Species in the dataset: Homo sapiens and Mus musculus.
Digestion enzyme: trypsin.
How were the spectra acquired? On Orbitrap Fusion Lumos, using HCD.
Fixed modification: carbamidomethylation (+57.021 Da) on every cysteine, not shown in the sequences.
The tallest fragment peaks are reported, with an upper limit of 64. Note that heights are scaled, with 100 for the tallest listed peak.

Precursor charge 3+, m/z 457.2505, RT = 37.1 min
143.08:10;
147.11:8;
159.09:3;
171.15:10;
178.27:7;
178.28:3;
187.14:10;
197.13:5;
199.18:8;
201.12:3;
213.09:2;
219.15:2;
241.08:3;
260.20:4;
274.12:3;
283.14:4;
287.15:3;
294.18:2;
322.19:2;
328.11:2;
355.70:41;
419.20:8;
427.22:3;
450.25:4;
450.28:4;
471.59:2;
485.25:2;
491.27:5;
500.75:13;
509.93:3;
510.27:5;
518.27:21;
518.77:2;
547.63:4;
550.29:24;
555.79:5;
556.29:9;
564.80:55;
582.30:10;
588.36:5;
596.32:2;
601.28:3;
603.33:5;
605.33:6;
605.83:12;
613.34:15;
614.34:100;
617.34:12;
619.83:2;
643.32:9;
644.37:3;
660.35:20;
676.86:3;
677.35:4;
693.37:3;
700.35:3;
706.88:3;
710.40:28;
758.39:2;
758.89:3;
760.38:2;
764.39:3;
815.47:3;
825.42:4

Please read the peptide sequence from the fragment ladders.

The neutral mass calculated from the precursor m/z 457.2505 and charge 3+ is 1368.730 Da.

y series, C-terminal end first, starting from the mass of water plus a proton (19.018):
y1 147.11: +128.09 = K
y2 294.18: +147.07 = F
y3 450.28: +156.10 = R
y4 613.34: +163.06 = Y
y5 710.40: +97.06 = P
y6 825.42: +115.02 = D
Step from the last y ion to MH+: 544.32 = a gap, not read here

The b series goes from the N-terminus, and its starting value is a proton (1.007):
b(n) 143.08: +142.07 = tentatively A + A
b(n) 660.35: +517.27 = a gap, not read here

Given the precursor mass, the b ion at 143.08 and the y ion at 825.42 break bonds that are 402.24 apart: a gap, not read here

So far the sequence reads <142.07><402.24>DPYRFK, with masses in place of the unread parts.

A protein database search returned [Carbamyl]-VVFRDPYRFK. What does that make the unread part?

[Carbamyl]-V accounts for the 142.07 gap (calc. 142.074).
VFR accounts for the 402.24 gap (calc. 402.238).
The peptide's calculated mass is 1368.730 Da.

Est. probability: 90%
Ions assigned: b1+ (143.08); y1+ (147.11); internal DP (213.09); y2+ (294.18); y5++ (355.70); internal FRD (419.20); y3+ (450.28); y7++ (491.27); internal VFRD (518.27); y8-H2O++ (555.79); y8-NH3++ (556.29); y8++ (564.80); y4-NH3+ (596.32); y9-H2O++ (605.33); y9-NH3++ (605.83); y4+ (613.34); y9++ (614.34); b5-NH3+ (643.32); b5+ (660.35); y5-NH3+ (693.37); y5+ (710.40); y6+ (825.42)